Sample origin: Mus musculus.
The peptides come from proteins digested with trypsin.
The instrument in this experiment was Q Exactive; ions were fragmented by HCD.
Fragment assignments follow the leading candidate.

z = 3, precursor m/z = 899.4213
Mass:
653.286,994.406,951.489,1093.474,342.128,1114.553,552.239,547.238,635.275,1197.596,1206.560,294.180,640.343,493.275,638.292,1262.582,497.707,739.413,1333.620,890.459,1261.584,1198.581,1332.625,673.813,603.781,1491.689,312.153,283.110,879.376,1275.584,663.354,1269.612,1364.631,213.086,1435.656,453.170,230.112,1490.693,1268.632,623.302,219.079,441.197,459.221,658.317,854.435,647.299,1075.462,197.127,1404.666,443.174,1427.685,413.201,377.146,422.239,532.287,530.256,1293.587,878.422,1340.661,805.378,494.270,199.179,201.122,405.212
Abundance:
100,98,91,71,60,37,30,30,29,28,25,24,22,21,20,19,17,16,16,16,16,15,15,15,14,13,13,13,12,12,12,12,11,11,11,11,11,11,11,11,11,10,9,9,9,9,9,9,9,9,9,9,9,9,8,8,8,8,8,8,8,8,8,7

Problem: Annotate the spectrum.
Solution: 294.180 [y2]; 422.239 [y3]; 493.275 [y4]; 640.343 [y5]; 739.413 [y6]; 854.435 [y7]; 951.489 [y8]; 1114.553 [y9]; 1261.584 [y10]; 1332.625 [y11]; 1490.693 [y13]; 453.170 [b4]; 552.239 [b5]; 653.286 [b6]; 879.376 [b8]; 994.406 [b9]; 497.707 [b9++]; 1093.474 [b10]; 547.238 [b10++]; 1206.560 [b11]; 603.781 [b11++]; 1293.587 [b12]; 647.299 [b12++]; 1364.631 [b13]; 1435.656 [b14]; 1275.584 [b23++]; 405.212 [y3-NH3]; 1197.596 [y10-CH4SO]; 1268.632 [y11-CH4SO]; 635.275 [b6-H2O]; 1075.462 [b10-H2O]; 638.292 [b12-H2O++]; 673.813 [b13-H2O++]; 201.122 [int(VT)]; 213.086 [int(PD)]; 219.079 [int(AM[Oxidation])]; 230.112 [int(SAA)]; 312.153 [int(PDV)]; 342.128 [int(PED)]; 377.146 [int(SAAM[Oxidation])]; 441.197 [int(PEDV)]; 443.174 [int(TPED)]; 459.221 [int(PDVF)]; 530.256 [int(PDVFA)]; 658.317 [int(PDVFAQ)]; 1262.582 [y10 M+1]; 1333.620 [y11 M+1]; 1491.689 [y13 M+1]

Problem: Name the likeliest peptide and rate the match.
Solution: HGEEVTPEDVLSAAM[Oxidation]YPDVFAQFK (very high, 99%)